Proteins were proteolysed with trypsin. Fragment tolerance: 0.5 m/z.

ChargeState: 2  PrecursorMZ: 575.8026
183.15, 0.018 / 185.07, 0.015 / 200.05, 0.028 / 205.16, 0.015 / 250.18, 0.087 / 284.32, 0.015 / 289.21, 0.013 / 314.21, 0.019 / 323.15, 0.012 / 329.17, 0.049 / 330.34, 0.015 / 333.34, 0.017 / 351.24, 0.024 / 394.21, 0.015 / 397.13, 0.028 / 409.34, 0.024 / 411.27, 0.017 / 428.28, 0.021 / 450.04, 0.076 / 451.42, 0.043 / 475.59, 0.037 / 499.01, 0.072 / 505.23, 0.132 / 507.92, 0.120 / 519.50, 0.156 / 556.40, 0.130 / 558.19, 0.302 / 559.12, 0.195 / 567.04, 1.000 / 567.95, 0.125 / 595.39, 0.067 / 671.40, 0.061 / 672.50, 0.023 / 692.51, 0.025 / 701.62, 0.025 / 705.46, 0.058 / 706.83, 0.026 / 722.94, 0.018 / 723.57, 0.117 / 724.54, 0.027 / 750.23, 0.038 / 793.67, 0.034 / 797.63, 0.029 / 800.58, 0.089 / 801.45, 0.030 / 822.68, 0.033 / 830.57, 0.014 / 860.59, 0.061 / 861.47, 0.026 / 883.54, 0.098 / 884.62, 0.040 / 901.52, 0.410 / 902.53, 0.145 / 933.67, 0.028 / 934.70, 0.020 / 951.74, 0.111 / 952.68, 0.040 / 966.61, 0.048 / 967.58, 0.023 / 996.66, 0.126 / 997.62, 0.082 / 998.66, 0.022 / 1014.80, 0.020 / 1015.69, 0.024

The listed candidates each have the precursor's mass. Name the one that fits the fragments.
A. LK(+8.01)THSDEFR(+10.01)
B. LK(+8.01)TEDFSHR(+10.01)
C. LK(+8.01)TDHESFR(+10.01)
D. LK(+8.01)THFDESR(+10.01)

B, LK(+8.01)TEDFSHR(+10.01). The number of matched b and y ions is 8 for A, 12 for B, 8 for C and 9 for D.

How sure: 99%
Matched peaks: {"409.34": "y3 +SHR(+10.01)", "556.40": "y4 +F", "671.40": "y5 +D", "800.58": "y6 +E", "901.52": "y7 +T", "451.42": "y7^2", "519.50": "y8^2 +K(+8.01)", "250.18": "b2 +LK(+8.01)", "351.24": "b3 +T", "595.39": "b5 +ED", "966.61": "b8 +FSH", "883.54": "y7-H2O", "333.34": "b3-H2O", "567.04": "parent-H2O^2", "672.50": "y5 iso1", "801.45": "y6 iso1", "884.62": "y7-H2O iso1", "902.53": "y7 iso1", "967.58": "b8 iso1"}